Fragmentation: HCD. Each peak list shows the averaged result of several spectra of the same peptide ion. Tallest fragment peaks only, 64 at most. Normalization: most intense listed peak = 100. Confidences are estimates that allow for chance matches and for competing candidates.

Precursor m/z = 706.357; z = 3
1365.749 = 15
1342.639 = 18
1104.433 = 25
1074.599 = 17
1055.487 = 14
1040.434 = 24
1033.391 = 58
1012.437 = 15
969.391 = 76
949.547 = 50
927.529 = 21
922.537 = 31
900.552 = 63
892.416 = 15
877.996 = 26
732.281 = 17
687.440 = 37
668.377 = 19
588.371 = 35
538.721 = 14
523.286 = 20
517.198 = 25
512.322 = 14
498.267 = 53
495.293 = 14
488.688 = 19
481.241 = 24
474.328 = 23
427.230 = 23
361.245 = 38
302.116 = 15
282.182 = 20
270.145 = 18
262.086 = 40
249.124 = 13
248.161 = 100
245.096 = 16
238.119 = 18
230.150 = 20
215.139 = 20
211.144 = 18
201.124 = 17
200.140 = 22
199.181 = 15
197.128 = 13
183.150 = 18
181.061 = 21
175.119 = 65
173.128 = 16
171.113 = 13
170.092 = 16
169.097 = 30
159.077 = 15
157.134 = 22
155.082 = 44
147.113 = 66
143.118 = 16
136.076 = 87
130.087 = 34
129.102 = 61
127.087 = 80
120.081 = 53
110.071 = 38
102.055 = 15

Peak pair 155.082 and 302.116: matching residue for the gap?
Subtraction gives 147.034, which matches the residue mass of methionine (M) with oxidation (147.035).

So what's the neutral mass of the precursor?
The expression (m/z − 1.00728) × 3 evaluates to 2116.049 Da.

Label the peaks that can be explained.
m/z 147.11: y1
m/z 248.16: y2
m/z 361.25: y3
m/z 474.33: y4
m/z 588.37: y5
m/z 687.44: y6
m/z 900.55: y9
m/z 155.08: b2
m/z 302.12: b3
m/z 1033.39: b10
m/z 1104.43: b11
m/z 129.10: y1-H2O
m/z 130.09: y1-NH3
m/z 230.15: y2-H2O
m/z 238.12: b3-CH4SO
m/z 969.39: b10-CH4SO
m/z 1040.43: b11-CH4SO
m/z 127.09: a2
m/z 136.08: imm Y

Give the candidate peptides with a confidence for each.
GPM(ox)SSLYGSDALGGVVNIITK and a sodium ion in place of a proton (+21.982 Da), position not fixed by the fragments
Estimated probability: 0.99

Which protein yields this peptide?
Colicin I receptor (cirA, P17315), residues 138 to 158.

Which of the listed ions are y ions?
y1, y2, y3, y4, y5, y6 and y9.

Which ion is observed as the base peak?
The peak at m/z 248.161 is y2: the last 2 residues (TK), charge 1+.